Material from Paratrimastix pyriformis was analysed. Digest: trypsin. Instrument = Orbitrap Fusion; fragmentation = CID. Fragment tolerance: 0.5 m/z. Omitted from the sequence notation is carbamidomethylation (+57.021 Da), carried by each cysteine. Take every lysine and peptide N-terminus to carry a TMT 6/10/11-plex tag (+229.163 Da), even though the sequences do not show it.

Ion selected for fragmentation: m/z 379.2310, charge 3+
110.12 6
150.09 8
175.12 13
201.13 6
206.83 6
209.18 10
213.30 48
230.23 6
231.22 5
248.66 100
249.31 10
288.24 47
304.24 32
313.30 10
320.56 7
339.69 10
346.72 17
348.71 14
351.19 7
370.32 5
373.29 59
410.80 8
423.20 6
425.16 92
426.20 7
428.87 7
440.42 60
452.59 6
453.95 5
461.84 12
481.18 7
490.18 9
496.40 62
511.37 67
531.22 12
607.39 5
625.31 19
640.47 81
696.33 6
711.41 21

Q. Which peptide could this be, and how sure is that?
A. PLAEAHLR, confident

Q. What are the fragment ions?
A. imm. H 110.12, y1 175.12, y5+++ 209.18, y3++ 213.30, y4++ 248.66, y2 288.24, y5++ 313.30, y6-H2O++ 339.69, y6++ 348.71, prec-H2O+++ 373.29, y3 or b6++ 425.16, b2 440.42, b7++ 481.18, y4 496.40, b3 511.37, y5-H2O 607.39, y5 625.31, b4 640.47, y6 696.33, b5 711.41